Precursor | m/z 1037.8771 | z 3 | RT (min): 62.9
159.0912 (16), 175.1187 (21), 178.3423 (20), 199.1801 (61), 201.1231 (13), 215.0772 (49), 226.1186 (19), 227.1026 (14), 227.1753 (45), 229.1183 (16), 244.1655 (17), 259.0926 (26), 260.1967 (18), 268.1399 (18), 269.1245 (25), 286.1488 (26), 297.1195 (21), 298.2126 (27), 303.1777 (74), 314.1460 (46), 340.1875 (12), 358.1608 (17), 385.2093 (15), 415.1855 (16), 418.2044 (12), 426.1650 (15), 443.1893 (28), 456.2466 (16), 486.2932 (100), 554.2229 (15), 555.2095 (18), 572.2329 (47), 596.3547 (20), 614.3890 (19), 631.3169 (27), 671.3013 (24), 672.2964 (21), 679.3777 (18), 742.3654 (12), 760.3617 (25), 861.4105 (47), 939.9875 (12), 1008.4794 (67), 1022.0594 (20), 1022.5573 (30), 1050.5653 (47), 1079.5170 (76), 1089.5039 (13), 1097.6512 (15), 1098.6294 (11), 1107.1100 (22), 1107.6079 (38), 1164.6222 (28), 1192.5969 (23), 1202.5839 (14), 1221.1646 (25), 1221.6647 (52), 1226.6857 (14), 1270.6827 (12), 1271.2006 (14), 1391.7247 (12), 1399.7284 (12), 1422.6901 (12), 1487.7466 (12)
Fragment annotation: 260.1967 y2 +LK; 486.2932 y4 +PE; 614.3890 y5 +K; 1097.6512 y10; 1022.0594 y18²⁺; 1050.5653 y19²⁺ +G; 1107.1100 y20²⁺ +L; 1164.6222 y21²⁺ +D; 1221.1646 y22²⁺ +L; 1399.7284 y25²⁺ +EEV; 215.0772 b2 +(carb)-NG; 314.1460 b3 +V; 443.1893 b4 +E; 572.2329 b5 +E; 671.3013 b6 +V; 297.1195 b3-NH3; 426.1650 b4-NH3; 554.2229 b5-H2O; 555.2095 b5-NH3; 286.1488 a3; 340.1875 int(PEL); 358.1608 int(VEE); 415.1855 int(GVEE); 1022.5573 y18²⁺+i; 1107.6079 y20²⁺+i; 1221.6647 y22²⁺+i
Match: (carb)-NGVEEVLDLGPLSDFEKEGLEALKPELK (uncertain)

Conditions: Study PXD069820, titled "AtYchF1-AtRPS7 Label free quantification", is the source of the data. Derived from Arabidopsis thaliana. Sample details: material: whole seedlings; time: 11 days old. The protein sample was treated with trypsin for digestion. Spectra were recorded on Orbitrap Fusion Lumos using HCD fragmentation.